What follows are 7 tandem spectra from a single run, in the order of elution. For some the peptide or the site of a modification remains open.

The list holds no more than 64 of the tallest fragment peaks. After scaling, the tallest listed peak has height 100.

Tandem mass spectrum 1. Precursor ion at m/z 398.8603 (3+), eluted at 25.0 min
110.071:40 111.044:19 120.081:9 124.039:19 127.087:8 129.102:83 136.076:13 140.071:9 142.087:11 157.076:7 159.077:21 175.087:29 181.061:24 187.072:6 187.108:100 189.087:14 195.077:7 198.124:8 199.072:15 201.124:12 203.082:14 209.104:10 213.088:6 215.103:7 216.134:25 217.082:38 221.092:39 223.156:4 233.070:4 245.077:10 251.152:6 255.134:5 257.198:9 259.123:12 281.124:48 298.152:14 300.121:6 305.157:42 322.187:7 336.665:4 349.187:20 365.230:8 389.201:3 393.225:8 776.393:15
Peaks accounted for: none
Rank 1: not identified

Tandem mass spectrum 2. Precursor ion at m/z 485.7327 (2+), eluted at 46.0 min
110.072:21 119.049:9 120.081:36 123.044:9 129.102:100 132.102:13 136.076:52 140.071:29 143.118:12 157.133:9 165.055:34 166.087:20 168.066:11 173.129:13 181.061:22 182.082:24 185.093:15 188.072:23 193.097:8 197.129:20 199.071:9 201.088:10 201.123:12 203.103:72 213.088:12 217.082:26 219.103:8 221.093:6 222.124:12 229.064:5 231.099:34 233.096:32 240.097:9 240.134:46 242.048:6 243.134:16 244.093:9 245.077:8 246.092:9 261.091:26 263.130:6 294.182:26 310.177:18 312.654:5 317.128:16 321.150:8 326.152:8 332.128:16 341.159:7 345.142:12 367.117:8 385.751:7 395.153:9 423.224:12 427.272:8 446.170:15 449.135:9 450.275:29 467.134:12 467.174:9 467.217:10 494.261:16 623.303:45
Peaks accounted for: none
Rank 1: unassigned

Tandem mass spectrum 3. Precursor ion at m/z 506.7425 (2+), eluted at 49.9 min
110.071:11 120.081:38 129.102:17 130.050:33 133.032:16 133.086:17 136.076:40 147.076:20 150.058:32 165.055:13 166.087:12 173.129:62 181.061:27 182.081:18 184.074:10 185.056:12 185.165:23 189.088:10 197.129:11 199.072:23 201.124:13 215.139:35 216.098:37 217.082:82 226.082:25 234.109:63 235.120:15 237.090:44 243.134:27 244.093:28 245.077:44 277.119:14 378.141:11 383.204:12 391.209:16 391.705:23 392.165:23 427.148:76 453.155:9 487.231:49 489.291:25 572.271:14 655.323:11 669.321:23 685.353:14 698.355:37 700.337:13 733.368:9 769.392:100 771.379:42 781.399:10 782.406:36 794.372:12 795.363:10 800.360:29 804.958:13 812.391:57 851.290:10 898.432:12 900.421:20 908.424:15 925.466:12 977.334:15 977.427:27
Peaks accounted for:
136.08  imm. Y
150.06  y(1)
216.10  a(2)
226.08  b(2)-18
237.09  y(2)
244.09  b(2)
698.36  y(6)
769.39  y(7)
898.43  y(8)
Rank 1: NEAKLGYSM
Match confidence: 0.90

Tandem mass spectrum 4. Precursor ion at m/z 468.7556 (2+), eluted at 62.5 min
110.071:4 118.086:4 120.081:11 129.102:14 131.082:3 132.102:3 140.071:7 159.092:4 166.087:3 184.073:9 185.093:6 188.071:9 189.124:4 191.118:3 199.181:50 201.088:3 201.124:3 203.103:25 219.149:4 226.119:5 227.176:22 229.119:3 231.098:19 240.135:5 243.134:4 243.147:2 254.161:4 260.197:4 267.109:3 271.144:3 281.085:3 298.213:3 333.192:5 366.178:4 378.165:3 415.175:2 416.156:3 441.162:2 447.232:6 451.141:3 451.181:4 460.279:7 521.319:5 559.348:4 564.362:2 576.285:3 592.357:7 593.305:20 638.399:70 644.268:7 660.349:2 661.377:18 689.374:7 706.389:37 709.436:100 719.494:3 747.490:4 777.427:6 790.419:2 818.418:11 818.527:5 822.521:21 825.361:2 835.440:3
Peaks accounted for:
120.08  imm. F
132.10  y(1)
203.10  a(2)
231.10  b(2)
260.20  y(2)
378.17  b(3)
460.28  y(4)
559.35  y(5)
689.37  y(6)-17
818.42  y(7)-17
Rank 1: TEFVAEKL
Match confidence: 0.80

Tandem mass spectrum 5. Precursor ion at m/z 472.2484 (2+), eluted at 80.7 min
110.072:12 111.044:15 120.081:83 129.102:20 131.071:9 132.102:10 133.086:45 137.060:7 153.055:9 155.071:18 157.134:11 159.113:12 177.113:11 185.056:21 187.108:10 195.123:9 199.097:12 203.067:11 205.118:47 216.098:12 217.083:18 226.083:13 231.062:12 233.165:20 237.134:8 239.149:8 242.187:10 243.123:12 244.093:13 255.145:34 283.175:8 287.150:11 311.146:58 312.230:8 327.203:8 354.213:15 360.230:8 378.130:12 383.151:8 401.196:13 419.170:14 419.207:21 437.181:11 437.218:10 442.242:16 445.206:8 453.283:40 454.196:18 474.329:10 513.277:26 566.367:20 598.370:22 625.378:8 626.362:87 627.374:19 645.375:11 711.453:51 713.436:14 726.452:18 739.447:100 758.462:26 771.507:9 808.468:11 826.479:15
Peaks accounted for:
110.07  imm. H
120.08  imm. F
203.07  a(2)
231.06  b(2)
237.13  y(2)-18
255.15  y(2)
354.21  y(3)
378.13  b(3)
453.28  y(4)
566.37  y(5)
713.44  y(6)
Rank 1: DDFLVVVH
Match confidence: 0.90

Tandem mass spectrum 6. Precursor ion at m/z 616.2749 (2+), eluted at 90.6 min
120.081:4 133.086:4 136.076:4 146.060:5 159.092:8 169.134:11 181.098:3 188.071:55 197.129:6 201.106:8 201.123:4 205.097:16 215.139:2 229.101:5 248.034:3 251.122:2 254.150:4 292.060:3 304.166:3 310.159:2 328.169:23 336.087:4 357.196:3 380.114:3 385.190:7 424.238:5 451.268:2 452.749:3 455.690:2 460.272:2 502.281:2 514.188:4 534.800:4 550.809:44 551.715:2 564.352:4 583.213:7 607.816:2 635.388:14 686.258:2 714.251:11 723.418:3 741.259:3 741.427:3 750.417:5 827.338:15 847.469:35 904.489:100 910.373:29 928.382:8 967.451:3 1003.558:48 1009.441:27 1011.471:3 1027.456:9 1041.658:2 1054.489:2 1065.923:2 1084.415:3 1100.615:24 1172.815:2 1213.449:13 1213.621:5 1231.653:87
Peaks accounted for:
159.09  imm. W
205.10  y(1)
304.17  y(2)
455.69  b(8)-18(2+)
583.21  b(5)
686.26  a(6)
714.25  b(6)
827.34  b(7)
910.37  b(8)-18
928.38  b(8)
1009.44  b(9)-18
1011.47  y(8)-18
1027.46  b(9)
Rank 1: DSNEHMLTVW
Match confidence: 0.95
Probably mixed in: MPVGPDAILRY [z=2] - b(2) 229.10, b(3) 328.17, b(4) 385.19, y(3) 451.27, y(4) 564.35, y(5) 635.39, y(6) 750.42, y(7) 847.47, y(8) 904.49, y(9) 1003.56, y(10) 1100.62

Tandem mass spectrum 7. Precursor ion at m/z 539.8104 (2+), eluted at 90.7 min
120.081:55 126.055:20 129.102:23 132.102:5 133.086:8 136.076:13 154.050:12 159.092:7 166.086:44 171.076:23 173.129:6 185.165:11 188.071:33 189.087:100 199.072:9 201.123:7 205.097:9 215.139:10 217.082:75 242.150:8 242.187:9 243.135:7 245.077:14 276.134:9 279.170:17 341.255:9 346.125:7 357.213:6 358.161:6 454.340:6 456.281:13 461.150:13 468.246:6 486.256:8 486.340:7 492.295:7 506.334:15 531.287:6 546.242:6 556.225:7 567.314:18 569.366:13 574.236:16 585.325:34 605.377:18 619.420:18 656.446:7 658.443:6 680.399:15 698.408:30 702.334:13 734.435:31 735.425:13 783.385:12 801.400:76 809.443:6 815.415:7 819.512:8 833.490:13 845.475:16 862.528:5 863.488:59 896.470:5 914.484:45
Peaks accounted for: none
Rank 1: unidentified
Seems to contain ions of: SEEDLKVLF [z=2] - y(1) 166.09, b(2) 217.08, y(2) 279.17, b(3) 346.13, b(4) 461.15, y(4) 506.33, b(5) 574.24, y(5) 619.42, b(6) 702.33, b(7) 801.40, y(7) 863.49, b(8) 914.48

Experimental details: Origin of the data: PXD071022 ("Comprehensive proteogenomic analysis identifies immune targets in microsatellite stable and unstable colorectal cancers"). The sample was sourced from Homo sapiens. Recorded for this sample: material: primary tumor tissue (large intestine); clinical group: colorectal adenocarcinoma; extract: HLA class I peptides (W6/32 immunoprecipitation). These are peptides measured without any protease digest. Instrument | Orbitrap Ascend.